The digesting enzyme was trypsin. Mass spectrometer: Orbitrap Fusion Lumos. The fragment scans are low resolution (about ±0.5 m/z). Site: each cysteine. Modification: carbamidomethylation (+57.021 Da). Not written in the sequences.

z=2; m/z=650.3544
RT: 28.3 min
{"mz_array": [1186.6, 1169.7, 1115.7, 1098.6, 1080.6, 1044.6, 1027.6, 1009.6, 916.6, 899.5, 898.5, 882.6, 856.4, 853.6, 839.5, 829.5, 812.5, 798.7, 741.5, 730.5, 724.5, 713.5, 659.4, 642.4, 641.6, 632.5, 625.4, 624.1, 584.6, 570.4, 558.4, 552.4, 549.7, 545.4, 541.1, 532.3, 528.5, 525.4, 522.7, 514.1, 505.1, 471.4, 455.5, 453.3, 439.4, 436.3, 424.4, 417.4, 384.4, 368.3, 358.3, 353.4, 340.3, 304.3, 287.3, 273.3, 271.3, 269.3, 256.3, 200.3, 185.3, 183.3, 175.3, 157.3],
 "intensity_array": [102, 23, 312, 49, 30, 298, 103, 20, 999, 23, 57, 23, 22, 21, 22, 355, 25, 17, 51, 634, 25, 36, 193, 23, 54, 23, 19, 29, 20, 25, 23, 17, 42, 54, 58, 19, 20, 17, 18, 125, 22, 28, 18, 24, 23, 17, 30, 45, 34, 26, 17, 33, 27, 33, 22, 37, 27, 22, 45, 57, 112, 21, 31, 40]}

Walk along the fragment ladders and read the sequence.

Given a precursor m/z of 650.3544 and a charge of 2+, the neutral mass equals 1298.694 Da.

y series | from C-terminus | start H2O + H+ (19.018):
y1 175.3: +156.3 = R
y2 304.3: +129.0 = E
y3 417.4: +113.1 = L/I
y4 545.4: +128.0 = K/Q
y5 659.4: +114.0 = N
y6 730.5: +71.1 = A
y7 829.5: +99.0 = V
y8 916.6: +87.1 = S
y9 1044.6: +128.0 = K/Q
y10 1115.7: +71.1 = A
y11 1186.6: +70.9 = A
The whole peptide (MH+) lies 113.1 above the last y ion, matching L/I

We read the b series from the N-terminus, starting from a proton (1.007):
b2 185.3: +184.3 = a gap that could be A + L/I, or P + S
b3 256.3: +71.0 = A
b4 384.4: +128.1 = K/Q
b5 471.4: +87.0 = S
b6 570.4: +99.0 = V

The assignment is LAAQSVANQLER, and calculation gives its mass as 1298.694 Da. The mass differences alone cannot distinguish L from I or K from Q.

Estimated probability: 99%
Assignments:
| m/z | ion |
|---|---|
| 916.6 | y8 |
| 730.5 | y6 |
| 829.5 | y7 |
| 1115.7 | y10 |
| 1044.6 | y9 |
| 659.4 | y5 |
| 514.1 | y9-H2O++ |
| 185.3 | b2 |
| 1027.6 | y9-NH3 |
| 1186.6 | y11 |
| 898.5 | y8-H2O |
| 545.4 | y4 |
| 1098.6 | y10-NH3 |
| 256.3 | b3 |
| 417.4 | y3 |
| 713.5 | y6-NH3 |
| 384.4 | b4 |
| 304.3 | y2 |
| 175.3 | y1 |
| 471.4 | b5 |
| 570.4 | b6 |
| 812.5 | y7-NH3 |
| 453.3 | b5-H2O |
| 1169.7 | y11-NH3 |
| 558.4 | y10++ |
| 287.3 | y2-NH3 |
| 528.5 | y4-NH3 |
| 552.4 | b6-H2O |